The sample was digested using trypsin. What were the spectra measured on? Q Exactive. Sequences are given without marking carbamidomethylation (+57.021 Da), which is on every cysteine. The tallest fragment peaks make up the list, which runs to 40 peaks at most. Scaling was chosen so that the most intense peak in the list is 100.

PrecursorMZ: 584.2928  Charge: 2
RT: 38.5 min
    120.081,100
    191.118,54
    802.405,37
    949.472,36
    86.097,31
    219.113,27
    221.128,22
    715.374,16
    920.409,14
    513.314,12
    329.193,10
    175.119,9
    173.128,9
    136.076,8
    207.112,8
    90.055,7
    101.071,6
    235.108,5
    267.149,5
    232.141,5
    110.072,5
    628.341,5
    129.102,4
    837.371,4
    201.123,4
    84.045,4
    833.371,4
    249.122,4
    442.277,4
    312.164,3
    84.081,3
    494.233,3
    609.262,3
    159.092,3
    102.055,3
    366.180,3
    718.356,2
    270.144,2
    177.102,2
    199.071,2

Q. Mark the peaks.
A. 86.10 [imm L/I]; 120.08 [imm F]; 175.12 [y1]; 191.12 [a2]; 207.11 [FS-CO internal]; 219.11 [b2]; 235.11 [FS internal]; 312.16 [y3-NH3]; 329.19 [y3]; 366.18 [b3]; 442.28 [y4]; 513.31 [y5]; 628.34 [y6]; 715.37 [y7]; 802.41 [y8]; 949.47 [y9]

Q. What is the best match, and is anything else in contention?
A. AFFSSDALGPR
Confidence: 99%

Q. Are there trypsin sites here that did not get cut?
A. No missed sites.

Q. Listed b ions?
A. b2 and b3.